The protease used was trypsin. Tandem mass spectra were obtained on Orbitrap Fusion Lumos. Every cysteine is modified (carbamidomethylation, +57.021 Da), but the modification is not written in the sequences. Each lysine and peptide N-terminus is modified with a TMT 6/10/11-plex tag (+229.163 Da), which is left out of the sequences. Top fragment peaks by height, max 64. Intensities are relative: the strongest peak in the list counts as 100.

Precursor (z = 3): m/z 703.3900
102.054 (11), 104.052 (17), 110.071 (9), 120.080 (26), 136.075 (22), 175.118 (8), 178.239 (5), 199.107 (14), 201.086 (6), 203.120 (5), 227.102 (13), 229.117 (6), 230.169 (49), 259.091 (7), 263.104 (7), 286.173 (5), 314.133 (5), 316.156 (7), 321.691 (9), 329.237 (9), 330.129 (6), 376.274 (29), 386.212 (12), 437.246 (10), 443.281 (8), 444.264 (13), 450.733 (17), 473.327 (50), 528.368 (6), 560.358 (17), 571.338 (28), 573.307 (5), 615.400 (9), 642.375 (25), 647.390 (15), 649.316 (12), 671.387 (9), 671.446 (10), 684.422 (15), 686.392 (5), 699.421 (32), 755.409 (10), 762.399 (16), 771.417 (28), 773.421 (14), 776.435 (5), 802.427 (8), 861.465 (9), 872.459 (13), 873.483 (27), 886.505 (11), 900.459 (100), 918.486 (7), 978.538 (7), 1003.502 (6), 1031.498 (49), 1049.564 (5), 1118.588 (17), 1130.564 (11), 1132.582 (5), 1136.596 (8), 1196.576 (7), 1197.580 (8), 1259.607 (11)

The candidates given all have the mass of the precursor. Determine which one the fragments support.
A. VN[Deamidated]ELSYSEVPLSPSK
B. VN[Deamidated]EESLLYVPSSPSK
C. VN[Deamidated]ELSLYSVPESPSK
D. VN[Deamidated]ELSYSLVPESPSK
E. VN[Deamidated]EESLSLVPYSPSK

Choice C (VN[Deamidated]ELSLYSVPESPSK). How many b and y ions does each candidate match? 8 for A, 6 for B, 14 for C, 12 for D and 6 for E.

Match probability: 0.95
What each peak is:
376.274	y1
560.358	y3
647.390	y4
776.435	y5
873.483	y6
437.246	y6^2
329.237	b1
444.264	b2
573.307	b3
686.392	b4
773.421	b5
886.505	b6
1049.564	b7
1136.596	b8
755.409	b5-H2O
1118.588	b8-H2O
314.133	int PES
102.054	E immonium
136.075	Y immonium
230.169	whole tag